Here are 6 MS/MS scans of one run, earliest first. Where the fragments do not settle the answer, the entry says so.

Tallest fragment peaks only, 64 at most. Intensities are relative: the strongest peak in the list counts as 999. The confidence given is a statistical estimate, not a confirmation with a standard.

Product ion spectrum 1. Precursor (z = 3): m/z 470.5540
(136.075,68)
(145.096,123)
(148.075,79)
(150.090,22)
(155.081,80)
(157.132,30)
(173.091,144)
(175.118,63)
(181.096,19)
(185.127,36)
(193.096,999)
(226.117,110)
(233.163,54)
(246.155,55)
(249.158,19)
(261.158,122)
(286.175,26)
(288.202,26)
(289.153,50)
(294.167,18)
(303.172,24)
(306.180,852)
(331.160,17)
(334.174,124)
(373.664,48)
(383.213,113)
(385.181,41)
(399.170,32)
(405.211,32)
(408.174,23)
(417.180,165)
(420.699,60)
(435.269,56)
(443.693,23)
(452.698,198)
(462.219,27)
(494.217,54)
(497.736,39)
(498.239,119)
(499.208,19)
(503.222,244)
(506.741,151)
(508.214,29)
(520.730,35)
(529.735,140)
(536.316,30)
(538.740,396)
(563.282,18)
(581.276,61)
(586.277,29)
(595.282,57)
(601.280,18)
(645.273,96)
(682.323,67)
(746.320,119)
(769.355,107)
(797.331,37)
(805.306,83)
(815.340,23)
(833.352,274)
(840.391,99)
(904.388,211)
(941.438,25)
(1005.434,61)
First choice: [Carbamidomethyl]-YLATASTM[Oxidation]DHAR (0.85) / another sequence or form (0.15)
Calculated mass: 1408.6405 Da
Precursor error: -0.2 ppm
Matched intensity: 86%
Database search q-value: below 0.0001
Precursor neutral mass: 1408.640 Da
Peaks accounted for: 136.075 -> Imm-Y | 145.096 -> int AT-CO | 155.081 -> int AT-H2O | 157.132 -> int LA-CO | 173.091 -> int AT | 175.118 -> y1 | 185.127 -> int LA | 193.096 -> a1 | 246.155 -> y2 | 286.175 -> int LAT | 306.180 -> a2 | 331.160 -> int ATAS | 334.174 -> b2 | 373.664 -> y6++ | 383.213 -> y3 | 385.181 -> y7-CH4SO++ | 405.211 -> b3 | 408.174 -> y7-H2O++ | 417.180 -> y7++ | 420.699 -> y8-CH4SO++ | 443.693 -> y8-H2O++ | 452.698 -> y8++ | 494.217 -> y9-H2O++ | 498.239 -> y4 | 503.222 -> y9++ | 506.741 -> y10-CH4SO++ | 529.735 -> y10-H2O++ | 538.740 -> y10++ | 563.282 -> y11-CH4SO++ | 581.276 -> y5-CH4SO | 586.277 -> y11-H2O++ | 595.282 -> y11++ | 645.273 -> y5 | 682.323 -> y6-CH4SO | 746.320 -> y6 | 769.355 -> y7-CH4SO | 815.340 -> y7-H2O | 833.352 -> y7 | 840.391 -> y8-CH4SO | 904.388 -> y8 | 941.438 -> y9-CH4SO | 1005.434 -> y9

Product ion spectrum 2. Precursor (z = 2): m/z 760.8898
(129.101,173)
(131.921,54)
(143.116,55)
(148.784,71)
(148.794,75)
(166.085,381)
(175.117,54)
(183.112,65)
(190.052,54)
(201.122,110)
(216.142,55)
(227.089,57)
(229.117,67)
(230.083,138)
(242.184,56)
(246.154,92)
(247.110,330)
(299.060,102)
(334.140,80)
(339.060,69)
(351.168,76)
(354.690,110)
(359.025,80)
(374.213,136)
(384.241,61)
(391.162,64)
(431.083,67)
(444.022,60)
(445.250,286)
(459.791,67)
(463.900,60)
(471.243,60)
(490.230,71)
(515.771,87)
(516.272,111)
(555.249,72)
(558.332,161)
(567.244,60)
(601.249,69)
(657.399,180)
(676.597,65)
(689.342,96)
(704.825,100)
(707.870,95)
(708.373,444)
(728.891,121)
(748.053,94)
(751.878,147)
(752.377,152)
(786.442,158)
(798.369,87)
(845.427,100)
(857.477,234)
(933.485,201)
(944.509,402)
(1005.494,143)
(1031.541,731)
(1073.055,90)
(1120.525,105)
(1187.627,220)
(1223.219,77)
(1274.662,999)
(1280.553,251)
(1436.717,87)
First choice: VM[Oxidation]SK[Formyl]SSAEVIAQAR (0.90)
Calculated mass: 1519.7664 Da
Precursor error: -0.9 ppm
Matched intensity: 54%
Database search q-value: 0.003
Precursor neutral mass: 1519.765 Da
Peaks accounted for: 175.117 -> y1 | 183.112 -> b2-CH4SO | 201.122 -> int EV-CO | 229.117 -> int EV | 246.154 -> y2 | 247.110 -> b2 | 334.140 -> b3 | 374.213 -> y3 | 391.162 -> int M[Oxidation]SK[Formyl] | 445.250 -> y4 | 490.230 -> b4 | 516.272 -> y10++ | 558.332 -> y5 | 657.399 -> y6 | 728.891 -> precursor-CH4SO++ | 751.878 -> precursor-H2O++ | 752.377 -> precursor-NH3++ | 786.442 -> y7 | 857.477 -> y8 | 944.509 -> y9 | 1031.541 -> y10 | 1187.627 -> y11 | 1274.662 -> y12

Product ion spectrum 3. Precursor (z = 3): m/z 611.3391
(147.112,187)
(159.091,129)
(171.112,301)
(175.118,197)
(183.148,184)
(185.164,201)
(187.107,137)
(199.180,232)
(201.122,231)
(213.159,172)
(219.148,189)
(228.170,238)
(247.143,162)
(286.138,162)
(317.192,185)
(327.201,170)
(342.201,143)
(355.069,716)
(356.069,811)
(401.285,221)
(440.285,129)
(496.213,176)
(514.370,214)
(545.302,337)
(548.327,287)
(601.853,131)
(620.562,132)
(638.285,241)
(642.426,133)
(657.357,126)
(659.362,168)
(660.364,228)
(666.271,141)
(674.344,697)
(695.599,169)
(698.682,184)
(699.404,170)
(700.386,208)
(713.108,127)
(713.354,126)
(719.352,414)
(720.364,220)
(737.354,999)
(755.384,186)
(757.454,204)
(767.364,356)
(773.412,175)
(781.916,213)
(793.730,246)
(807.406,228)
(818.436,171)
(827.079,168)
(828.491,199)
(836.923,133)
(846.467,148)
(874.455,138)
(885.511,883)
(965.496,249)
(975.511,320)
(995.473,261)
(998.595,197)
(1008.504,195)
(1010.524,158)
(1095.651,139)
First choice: [Carbamidomethyl]-LDGHGTVPLGADQILLR (0.85) / another sequence or form (0.15)
Calculated mass: 1830.9952 Da
Precursor error: +0.1 ppm
Matched intensity: 28%
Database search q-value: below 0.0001
Precursor neutral mass: 1830.995 Da
Peaks accounted for: 171.112 -> b1 | 175.118 -> y1 | 286.138 -> b2 | 401.285 -> y3 | 514.370 -> y4 | 548.327 -> y10++ | 638.285 -> b6 | 642.426 -> y5 | 737.354 -> b7 | 757.454 -> y6 | 828.491 -> y7 | 885.511 -> y8 | 998.595 -> y9 | 1095.651 -> y10

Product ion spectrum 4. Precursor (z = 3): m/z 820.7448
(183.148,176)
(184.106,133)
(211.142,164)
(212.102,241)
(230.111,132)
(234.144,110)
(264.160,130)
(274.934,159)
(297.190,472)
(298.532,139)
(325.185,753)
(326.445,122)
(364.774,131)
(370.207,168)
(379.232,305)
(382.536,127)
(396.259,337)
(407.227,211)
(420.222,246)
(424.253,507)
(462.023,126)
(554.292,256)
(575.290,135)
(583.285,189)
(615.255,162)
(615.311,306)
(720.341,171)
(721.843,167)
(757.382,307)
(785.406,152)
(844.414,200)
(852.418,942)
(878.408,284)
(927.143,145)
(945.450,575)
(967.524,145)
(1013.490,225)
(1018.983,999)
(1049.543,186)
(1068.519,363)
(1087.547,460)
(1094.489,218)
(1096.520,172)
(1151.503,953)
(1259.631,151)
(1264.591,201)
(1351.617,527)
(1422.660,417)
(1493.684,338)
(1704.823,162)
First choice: [Carbamidomethyl]-GPLVFGEPIAASLGTDGTHYWSK (0.70) / another sequence or form (0.30)
Precursor neutral mass: 2459.213 Da
Peaks accounted for: 183.148 -> int PL-CO | 184.106 -> a2 | 211.142 -> int PL | 212.102 -> b2 | 230.111 -> int AAS | 234.144 -> y2 | 297.190 -> a3 | 325.185 -> b3 | 396.259 -> a4 | 420.222 -> y3 | 424.253 -> b4 | 583.285 -> y4 | 720.341 -> y5 | 757.382 -> b7 | 852.418 -> y16++ | 878.408 -> y7 | 945.450 -> y18++ | 967.524 -> b9 | 1018.983 -> y19++ | 1068.519 -> y20++ | 1094.489 -> y9 | 1151.503 -> y10 | 1264.591 -> y11 | 1351.617 -> y12 | 1422.660 -> y13 | 1493.684 -> y14

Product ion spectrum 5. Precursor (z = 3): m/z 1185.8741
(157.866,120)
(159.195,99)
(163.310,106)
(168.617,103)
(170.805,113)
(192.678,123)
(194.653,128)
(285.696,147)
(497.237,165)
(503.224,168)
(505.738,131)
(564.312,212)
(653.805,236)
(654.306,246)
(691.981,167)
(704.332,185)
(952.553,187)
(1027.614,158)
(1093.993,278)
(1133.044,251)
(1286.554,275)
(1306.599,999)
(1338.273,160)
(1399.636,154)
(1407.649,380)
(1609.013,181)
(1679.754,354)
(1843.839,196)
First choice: STETGQYLAM[Oxidation]DTDGLLYGSQTPNEEC[Carbamidomethyl]LFLER at M+1 (0.60) / another sequence or form (0.40)
Precursor neutral mass: 3554.600 Da (M+1 peak)
Peaks accounted for: 564.312 -> y4 | 653.805 -> y10++ | 654.306 -> y10++ isotope | 704.332 -> y11++ | 1306.599 -> y10 | 1407.649 -> y11 | 1679.754 -> y14

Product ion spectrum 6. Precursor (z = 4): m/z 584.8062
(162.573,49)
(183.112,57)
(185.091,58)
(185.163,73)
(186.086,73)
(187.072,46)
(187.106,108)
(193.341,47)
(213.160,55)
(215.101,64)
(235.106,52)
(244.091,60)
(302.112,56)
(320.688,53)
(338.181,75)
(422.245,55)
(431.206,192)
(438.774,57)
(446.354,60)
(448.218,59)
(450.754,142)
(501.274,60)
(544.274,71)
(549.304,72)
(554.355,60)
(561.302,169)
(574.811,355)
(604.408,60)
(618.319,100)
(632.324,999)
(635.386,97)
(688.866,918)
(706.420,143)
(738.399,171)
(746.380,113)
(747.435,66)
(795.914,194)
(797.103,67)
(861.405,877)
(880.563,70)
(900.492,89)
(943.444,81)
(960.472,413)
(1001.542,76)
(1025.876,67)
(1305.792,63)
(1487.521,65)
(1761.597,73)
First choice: [Carbamidomethyl]-KFDLGQDVIDFTGHALALYR (0.45) / K[Carbamidomethyl]FDLGQDVIDFTGHALALYR (0.15) / KFD[Carbamidomethyl]LGQDVIDFTGHALALYR (0.10) / another sequence or form (0.30)
Precursor neutral mass: 2335.196 Da
Peaks accounted for (first sequence): 185.163 -> int VI-CO | 186.086 -> int GQ | 187.106 -> int DV-CO | 213.160 -> int VI | 215.101 -> int DV | 244.091 -> int QD | 338.181 -> y2 | 422.245 -> y7++ | 431.206 -> b7++ | 448.218 -> b3 | 450.754 -> y8++ | 501.274 -> y9++ | 561.302 -> b4 | 574.811 -> y10++ | 618.319 -> b5 | 632.324 -> y11++ | 635.386 -> y5 | 688.866 -> y12++ | 706.420 -> y6 | 738.399 -> y13++ | 746.380 -> b6 | 795.914 -> y14++ | 861.405 -> b7 | 900.492 -> y8 | 943.444 -> b8-NH3 | 960.472 -> b8 | 1001.542 -> y9

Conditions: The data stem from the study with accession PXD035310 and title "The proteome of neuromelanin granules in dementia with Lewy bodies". Origin (species): Homo sapiens. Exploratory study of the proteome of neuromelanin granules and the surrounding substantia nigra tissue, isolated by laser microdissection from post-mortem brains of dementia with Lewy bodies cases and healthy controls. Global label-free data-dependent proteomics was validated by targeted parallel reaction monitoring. Proteins were proteolysed with trypsin. Instrument and fragmentation method: Orbitrap Fusion Lumos, HCD.